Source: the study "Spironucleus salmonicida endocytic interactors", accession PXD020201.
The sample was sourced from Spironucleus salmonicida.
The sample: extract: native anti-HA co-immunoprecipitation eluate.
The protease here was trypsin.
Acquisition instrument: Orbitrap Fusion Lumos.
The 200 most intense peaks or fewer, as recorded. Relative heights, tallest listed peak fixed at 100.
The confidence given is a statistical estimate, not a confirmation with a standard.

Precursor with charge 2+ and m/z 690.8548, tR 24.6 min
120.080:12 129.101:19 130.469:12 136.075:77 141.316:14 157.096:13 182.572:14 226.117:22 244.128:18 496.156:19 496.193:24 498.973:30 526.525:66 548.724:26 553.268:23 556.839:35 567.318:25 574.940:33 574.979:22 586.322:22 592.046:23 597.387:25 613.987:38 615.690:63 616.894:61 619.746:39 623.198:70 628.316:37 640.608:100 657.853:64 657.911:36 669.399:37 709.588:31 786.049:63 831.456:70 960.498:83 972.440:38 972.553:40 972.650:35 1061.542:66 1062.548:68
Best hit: GVYTENAADSLIK
Match confidence: 90%
Calculated mass: 1379.6933 Da | Share of listed intensity explained: 25% | Bonds covered: 4 of 12 | Organism: Spironucleus salmonicida | Residues the ladder does not order: G1-V2, N6-K13
Labelled peaks:
129.101	a2
136.075	Imm-Y
157.096	b2
831.456	y8
960.498	y9
1061.542	y10
1062.548	y10 iso1